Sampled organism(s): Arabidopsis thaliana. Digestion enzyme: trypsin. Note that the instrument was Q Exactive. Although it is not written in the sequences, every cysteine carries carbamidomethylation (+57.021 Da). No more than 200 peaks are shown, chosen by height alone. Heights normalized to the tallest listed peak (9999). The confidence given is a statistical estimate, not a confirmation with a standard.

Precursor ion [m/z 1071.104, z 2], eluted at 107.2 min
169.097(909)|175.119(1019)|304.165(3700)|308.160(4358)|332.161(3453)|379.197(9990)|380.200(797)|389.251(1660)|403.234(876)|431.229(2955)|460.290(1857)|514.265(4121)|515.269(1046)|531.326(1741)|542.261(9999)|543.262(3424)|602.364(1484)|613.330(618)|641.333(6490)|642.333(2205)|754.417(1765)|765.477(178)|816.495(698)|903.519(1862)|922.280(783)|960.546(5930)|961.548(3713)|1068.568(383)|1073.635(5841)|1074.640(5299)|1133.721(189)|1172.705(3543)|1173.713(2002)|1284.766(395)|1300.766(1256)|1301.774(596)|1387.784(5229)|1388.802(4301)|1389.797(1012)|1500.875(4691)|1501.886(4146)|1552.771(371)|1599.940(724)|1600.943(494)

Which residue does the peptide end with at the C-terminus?
Arginine, i.e. R.

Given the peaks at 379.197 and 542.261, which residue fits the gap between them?
Gap: 163.064 | Match: tyrosine (Y) | Residue mass: 163.063

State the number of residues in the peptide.
Residue count: 21.

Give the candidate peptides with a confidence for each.
1) (pyro)-QVPAYVISQVIGSTLAAATLR (firm, 99%)

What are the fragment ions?
542.261 (b5), 379.197 (b4), 641.333 (b6), 960.546 (y10), 1073.635 (y11), 1074.640 (y11+i), 1387.784 (y14), 1500.875 (y15), 308.160 (b3), 1501.886 (y15+i), 514.265 (a5), 961.548 (y10+i), 1172.705 (y12), 332.161 (PAY internal), 543.262 (b5+i), 431.229 (VPAY internal), 642.333 (b6+i), 1173.713 (y12+i), 903.519 (y9), 460.290 (y4), 754.417 (b7), 531.326 (y5), 389.251 (y3), 602.364 (y6), 1300.766 (y13), 515.269 (a5+i), 175.119 (y1), 169.097 (PA internal), 380.200 (b4+i), 1599.940 (y16), 816.495 (y8), 1301.774 (y13+i), 1600.943 (y16+i), 1068.568 (b10)

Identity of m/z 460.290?
That peak, m/z 460.290, is y4: the last 4 residues (ATLR), charge 1+.

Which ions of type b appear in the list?
b3, b4, b5, b6, b7 and b10.